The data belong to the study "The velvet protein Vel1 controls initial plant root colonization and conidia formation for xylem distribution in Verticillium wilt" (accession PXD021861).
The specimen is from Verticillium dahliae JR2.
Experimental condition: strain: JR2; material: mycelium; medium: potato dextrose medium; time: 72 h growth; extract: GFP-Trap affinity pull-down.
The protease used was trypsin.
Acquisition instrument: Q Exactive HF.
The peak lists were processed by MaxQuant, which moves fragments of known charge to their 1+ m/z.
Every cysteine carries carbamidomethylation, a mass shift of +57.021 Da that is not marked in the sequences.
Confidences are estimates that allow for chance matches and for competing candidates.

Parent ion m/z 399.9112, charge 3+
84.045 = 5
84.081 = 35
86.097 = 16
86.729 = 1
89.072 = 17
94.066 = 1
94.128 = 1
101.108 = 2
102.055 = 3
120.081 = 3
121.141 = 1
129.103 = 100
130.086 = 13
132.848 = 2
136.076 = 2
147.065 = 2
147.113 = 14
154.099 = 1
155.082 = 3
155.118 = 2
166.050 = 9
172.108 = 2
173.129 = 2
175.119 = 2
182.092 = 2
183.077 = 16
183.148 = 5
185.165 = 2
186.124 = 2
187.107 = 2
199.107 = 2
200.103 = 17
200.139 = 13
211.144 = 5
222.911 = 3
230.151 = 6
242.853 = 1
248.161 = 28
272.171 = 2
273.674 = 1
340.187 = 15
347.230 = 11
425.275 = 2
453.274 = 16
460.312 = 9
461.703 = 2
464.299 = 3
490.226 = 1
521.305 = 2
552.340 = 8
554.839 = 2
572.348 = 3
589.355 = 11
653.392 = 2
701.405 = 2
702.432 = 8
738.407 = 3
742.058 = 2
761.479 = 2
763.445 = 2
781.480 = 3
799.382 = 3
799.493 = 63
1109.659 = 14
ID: AQAKPLELVTK 99%
Modifications: none | Bond coverage: 9 of 10 | Organism: Verticillium dahliae | Precursor neutral mass: 1196.712 Da
Matched peaks: 84.045 is E-H2O immonium; 84.081 is K-NH3 immonium; 86.097 is L/I immonium; 101.108 is K immonium; 102.055 is E immonium; 129.103 is y1-H2O; 130.086 is y1-NH3; 147.113 is y1; 172.108 is a2; 182.092 is b2-H2O; 183.077 is b2-NH3; 183.148 is int. PL-CO; 200.103 is b2; 200.139 is int. AK; 211.144 is int. PL; 230.151 is y2-H2O; 248.161 is y2; 340.187 is int. PLE; 347.230 is y3; 453.274 is int. PLEL; 460.312 is y4; 464.299 is y8(2+); 552.340 is int. PLELV; 554.839 is y10-H2O(2+); 589.355 is y5; 653.392 is int. PLELVT; 702.432 is y6; 738.407 is b7; 781.480 is y7-H2O; 799.493 is y7; 1109.659 is y10-NH3